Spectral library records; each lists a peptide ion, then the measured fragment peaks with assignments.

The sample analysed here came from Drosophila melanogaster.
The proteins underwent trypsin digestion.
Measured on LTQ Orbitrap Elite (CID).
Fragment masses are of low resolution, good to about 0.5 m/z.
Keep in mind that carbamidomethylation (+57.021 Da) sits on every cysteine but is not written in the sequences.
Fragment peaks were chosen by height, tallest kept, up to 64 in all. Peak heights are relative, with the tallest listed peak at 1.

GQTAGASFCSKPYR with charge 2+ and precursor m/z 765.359
-----
269.29 : 0.11 = b3-H2O
295.35 : 0.09
338.31 : 0.08 = y2
412.07 : 0.14
417.33 : 0.10 = y3-H2O
435.34 : 1.00 = y3
436.36 : 0.41 = y3 isotope
451.18 : 0.09
468.36 : 0.11 = b6-H2O
479.92 : 0.10
518.34 : 0.11
519.36 : 0.09
522.54 : 0.09
523.27 : 0.15
538.30 : 0.11
563.39 : 0.24 = y4
586.72 : 0.36 = y10++
587.40 : 0.17
589.38 : 0.20
613.78 : 0.11
622.67 : 0.85 = y11++
634.56 : 0.11
644.03 : 0.18
647.49 : 0.10
650.52 : 0.41 = y5
651.53 : 0.14 = y5 isotope
660.49 : 0.11
663.80 : 0.11
664.45 : 0.16
670.17 : 0.09
673.15 : 0.95 = y12++
673.85 : 0.12
685.42 : 0.13
689.33 : 0.10
707.21 : 0.10
719.11 : 0.14
720.08 : 0.23
721.20 : 0.10
723.86 : 0.10
725.95 : 0.12
727.43 : 0.12
731.57 : 0.14
732.57 : 0.17
735.47 : 0.10
810.55 : 0.35 = y6
811.53 : 0.21 = y6 isotope
859.49 : 0.19
860.60 : 0.24
862.58 : 0.12 = b9-H2O
910.66 : 0.10
957.60 : 0.57 = y7
958.64 : 0.13 = y7 isotope
1033.26 : 0.12
1044.55 : 0.89 = y8
1045.55 : 0.52 = y8 isotope
1095.66 : 0.17 = b11
1115.69 : 0.20 = y9
1116.68 : 0.14 = y9 isotope
1172.76 : 0.88 = y10
1173.67 : 0.48 = y10 isotope
1243.68 : 0.32 = y11
1244.72 : 0.17 = y11 isotope
1344.80 : 0.12 = y12
1345.80 : 0.16
-----
ID confidence: 99%